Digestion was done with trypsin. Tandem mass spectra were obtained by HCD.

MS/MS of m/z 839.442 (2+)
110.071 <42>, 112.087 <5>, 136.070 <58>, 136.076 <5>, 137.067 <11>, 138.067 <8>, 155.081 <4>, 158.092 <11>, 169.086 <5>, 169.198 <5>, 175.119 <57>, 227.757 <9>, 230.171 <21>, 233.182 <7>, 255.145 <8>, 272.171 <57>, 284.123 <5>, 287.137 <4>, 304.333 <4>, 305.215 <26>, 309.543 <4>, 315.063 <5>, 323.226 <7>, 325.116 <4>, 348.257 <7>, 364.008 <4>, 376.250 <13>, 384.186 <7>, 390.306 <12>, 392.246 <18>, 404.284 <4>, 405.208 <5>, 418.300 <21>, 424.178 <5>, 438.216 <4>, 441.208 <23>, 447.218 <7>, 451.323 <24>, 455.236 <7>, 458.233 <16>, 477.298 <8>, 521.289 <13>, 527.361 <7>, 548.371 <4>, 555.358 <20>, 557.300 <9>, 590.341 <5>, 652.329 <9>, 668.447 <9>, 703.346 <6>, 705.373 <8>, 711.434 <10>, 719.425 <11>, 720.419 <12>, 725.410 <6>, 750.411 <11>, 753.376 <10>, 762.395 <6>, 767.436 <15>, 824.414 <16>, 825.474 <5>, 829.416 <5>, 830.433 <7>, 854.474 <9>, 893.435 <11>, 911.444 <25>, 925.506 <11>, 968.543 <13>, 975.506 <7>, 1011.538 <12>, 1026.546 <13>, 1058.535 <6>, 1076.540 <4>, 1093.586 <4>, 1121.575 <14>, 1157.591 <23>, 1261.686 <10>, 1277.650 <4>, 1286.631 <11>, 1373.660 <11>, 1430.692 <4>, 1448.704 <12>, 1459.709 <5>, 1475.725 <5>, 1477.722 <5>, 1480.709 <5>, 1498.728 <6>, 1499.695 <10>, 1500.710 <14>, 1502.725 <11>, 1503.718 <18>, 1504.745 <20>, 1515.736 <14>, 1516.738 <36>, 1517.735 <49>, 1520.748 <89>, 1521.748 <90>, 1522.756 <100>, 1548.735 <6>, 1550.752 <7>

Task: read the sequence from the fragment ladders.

Precursor (2+) at m/z 839.442: neutral mass 1676.869 Da.

Reading from the C-terminal end, the y series starts at water plus a proton (19.018):
y1 175.119: +156.101 = R
y? 458.233: +283.114 = a gap that could be P + W
y? 557.300: +99.067 = V
y? 767.436: +210.136 = a gap that could be L/I + P
y? 854.474: +87.038 = S
y? 925.506: +71.032 = A
y? 1026.546: +101.040 = T
y? 1157.591: +131.045 = M
y? 1286.631: +129.040 = E
Gap between the last y ion and the whole peptide (MH+): 391.25 = S with the terminal +304.21

b series, reading in from the N-terminus, initial value a proton (1.007):
b1 392.246: +391.239 = S with the terminal +304.21
b2 521.289: +129.043 = E
b3 652.329: +131.040 = M
b4 753.376: +101.047 = T
b5 824.414: +71.038 = A
b6 911.444: +87.030 = S
b8 1121.575: +210.131 = a gap that could be L/I + P
b10 1277.650: +156.075 = a gap that could be G + V
From the final b ion to the full peptide (MH+, water subtracted): 382.22 = a gap, left open

The complement of y 458.233 lies 57.00 from b 1277.650: G
The complement of y 175.119 lies 226.11 from b 1277.650: a gap that could be E + P

Result: (+304.21)-SEMTAS[210.131]VG[226.11]R, incomplete where a mass is shown.

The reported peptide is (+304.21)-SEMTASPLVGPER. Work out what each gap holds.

Gap 210.131 -> PL (210.137)
Gap 226.11 -> PE (226.095)
Total: 1676.873 Da calculated, 1676.869 Da from the precursor.

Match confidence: very high, 99%
Peak annotations: imm. R-17 at 112.087; y(1)-17 at 158.092; y(1) at 175.119; int. GPE at 284.123; y(2)-17 at 287.137; whole tag at 305.215; y(3)-17 at 384.186; b(1) at 392.246; y(4)-17 at 441.208; y(4) at 458.233; b(2) at 521.289; y(5) at 557.300; b(3) at 652.329; y(7)-17 at 750.411; b(4) at 753.376; y(7) at 767.436; b(5) at 824.414; precursor-18^2+ at 830.433; y(8) at 854.474; b(6)-18 at 893.435; b(6) at 911.444; y(9) at 925.506; y(10) at 1026.546; a(8) at 1093.586; b(8) at 1121.575; y(11) at 1157.591; b(10) at 1277.650; y(12) at 1286.631